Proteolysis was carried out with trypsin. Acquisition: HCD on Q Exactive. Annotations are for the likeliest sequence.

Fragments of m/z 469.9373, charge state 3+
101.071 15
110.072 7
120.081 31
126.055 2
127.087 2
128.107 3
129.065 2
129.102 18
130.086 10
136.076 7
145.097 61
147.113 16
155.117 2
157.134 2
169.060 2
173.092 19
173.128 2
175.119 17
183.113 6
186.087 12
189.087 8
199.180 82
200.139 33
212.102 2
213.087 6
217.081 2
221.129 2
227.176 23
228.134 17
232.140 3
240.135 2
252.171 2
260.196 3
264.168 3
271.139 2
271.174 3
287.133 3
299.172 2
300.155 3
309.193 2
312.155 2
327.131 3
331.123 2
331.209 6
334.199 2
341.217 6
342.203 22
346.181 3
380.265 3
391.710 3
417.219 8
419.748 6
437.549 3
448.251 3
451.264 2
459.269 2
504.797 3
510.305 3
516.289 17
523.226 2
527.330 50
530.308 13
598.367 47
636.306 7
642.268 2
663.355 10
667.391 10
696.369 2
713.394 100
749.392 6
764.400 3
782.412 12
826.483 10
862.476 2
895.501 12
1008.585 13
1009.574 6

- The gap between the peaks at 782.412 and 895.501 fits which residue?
  The residue mass of leucine or isoleucine (L/I) is 113.084, which matches the gap of 113.089.

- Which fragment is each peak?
  147.11	y1 +K
260.20	y2 +L
667.39	y6
334.20	y6²⁺
782.41	y7 +D
391.71	y7²⁺
895.50	y8 +I
448.25	y8²⁺
1008.59	y9 +L
504.80	y9²⁺
173.09	b2 +TA
287.13	b3 +N
129.10	y1-H2O
130.09	y1-NH3
764.40	y7-H2O
145.10	a2
271.14	internal NGV
299.17	internal ANI
341.22	internal NIL
342.20	internal LID
110.07	Imm-H

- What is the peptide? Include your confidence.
  TANILIDHNGVLK
Posterior probability: 99%

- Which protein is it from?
  Serine/threonine-protein kinase BUR1 (SGV1, P23293), residues 198 to 210.

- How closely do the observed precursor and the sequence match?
  Calculation gives m/z 469.9367, hence an error of +1.4 ppm.

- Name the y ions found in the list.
  y1, y2, y6, y7, y8 and y9.